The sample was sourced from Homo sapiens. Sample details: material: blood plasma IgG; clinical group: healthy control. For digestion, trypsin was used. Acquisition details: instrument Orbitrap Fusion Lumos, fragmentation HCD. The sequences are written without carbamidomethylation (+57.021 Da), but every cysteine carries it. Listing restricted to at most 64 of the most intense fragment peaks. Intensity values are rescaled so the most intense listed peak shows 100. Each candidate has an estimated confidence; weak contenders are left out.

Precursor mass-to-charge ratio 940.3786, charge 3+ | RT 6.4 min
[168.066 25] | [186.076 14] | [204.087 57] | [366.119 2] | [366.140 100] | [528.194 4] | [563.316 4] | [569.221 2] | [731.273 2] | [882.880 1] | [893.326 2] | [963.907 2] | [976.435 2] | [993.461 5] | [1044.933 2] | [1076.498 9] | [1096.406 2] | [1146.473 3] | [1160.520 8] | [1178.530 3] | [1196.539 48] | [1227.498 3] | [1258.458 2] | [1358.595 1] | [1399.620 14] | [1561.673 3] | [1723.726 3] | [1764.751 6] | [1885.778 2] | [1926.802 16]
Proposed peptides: unidentified